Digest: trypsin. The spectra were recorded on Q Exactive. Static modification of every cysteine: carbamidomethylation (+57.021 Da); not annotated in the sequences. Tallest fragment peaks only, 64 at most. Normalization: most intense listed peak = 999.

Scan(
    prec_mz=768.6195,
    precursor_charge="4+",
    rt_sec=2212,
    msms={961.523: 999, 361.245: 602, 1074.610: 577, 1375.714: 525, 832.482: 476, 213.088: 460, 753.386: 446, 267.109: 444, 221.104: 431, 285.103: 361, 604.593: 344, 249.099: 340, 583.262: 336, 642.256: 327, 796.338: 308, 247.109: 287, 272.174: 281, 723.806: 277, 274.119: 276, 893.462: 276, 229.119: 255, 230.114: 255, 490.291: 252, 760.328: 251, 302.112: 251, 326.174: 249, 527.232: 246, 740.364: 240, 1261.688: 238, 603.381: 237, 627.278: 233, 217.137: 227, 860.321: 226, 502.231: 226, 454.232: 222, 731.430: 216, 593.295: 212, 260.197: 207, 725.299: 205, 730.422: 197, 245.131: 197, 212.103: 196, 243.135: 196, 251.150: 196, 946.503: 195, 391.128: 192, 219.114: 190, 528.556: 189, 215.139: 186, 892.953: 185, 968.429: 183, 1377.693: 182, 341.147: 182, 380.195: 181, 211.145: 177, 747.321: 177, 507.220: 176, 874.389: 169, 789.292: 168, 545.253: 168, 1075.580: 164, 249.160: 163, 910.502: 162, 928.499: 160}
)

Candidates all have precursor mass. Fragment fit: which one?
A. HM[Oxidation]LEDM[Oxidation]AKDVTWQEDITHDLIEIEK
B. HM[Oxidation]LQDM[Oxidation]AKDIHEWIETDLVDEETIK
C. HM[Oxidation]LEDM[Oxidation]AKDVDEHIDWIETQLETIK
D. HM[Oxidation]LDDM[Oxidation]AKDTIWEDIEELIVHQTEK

The answer is C.

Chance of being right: 99%
What each peak is: 221.104 is b2-CH4SO, 260.197 is y2, 285.103 is b2, 361.245 is y3, 380.195 is int. EHI, 490.291 is y4, 527.232 is b4, 528.556 is b13+++, 603.381 is y5, 604.593 is b15+++, 642.256 is b5, 723.806 is b12++, 725.299 is b6-CH4SO, 731.430 is y6, 747.321 is b18+++, 789.292 is b6, 832.482 is y7, 860.321 is b7, 961.523 is y8, 1074.610 is y9, 1375.714 is y11